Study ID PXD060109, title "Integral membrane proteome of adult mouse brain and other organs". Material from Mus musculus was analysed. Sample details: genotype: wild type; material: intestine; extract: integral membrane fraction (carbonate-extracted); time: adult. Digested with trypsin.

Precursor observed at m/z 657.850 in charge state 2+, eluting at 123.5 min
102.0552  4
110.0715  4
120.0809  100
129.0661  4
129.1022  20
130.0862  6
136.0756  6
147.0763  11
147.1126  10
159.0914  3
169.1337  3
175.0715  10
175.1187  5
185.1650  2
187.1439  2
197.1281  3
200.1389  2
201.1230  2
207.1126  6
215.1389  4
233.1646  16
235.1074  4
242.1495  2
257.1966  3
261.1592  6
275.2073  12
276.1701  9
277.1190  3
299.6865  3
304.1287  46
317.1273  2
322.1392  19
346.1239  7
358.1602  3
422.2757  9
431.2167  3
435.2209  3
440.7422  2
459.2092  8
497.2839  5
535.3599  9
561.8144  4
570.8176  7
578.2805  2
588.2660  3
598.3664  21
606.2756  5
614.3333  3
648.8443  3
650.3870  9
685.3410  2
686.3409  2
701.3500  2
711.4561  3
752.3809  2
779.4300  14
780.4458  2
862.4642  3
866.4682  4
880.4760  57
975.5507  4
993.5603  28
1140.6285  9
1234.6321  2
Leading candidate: SSFLTEDLFKK
Estimated confidence: confident
Molecular formula: C61H95N13O19
Calculated monoisotopic mass: 1313.6867 Da
Share of listed intensity explained: 83%
Bond coverage: 10 of 10
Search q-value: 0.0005
Taxon: Mus musculus
Cleavage: one end was not made by the enzyme
Assigned peaks:
E immonium: 102.0552
F immonium: 120.0809
y1-18: 129.1022
y1-17: 130.0862
a2: 147.0763
y1: 147.1126
b2: 175.0715
internal LT-28: 187.1439
internal LT-18: 197.1281
internal SF-28: 207.1126
internal LT: 215.1389
internal FL-28: 233.1646
internal SF: 235.1074
y2-18: 257.1966
internal FL: 261.1592
y2: 275.2073
internal FK: 276.1701
b3-18: 304.1287
b3: 322.1392
internal TED: 346.1239
internal EDL: 358.1602
y3: 422.2757
b4: 435.2209
y7^2: 440.7422
internal LTED: 459.2092
y8^2: 497.2839
y4: 535.3599
y9-18^2: 561.8144
y9^2: 570.8176
y10^2: 614.3333
precursor-18^2: 648.8443
y5: 650.3870
y6: 779.4300
y7-18: 862.4642
y7: 880.4760
y8-18: 975.5507
y8: 993.5603
y9: 1140.6285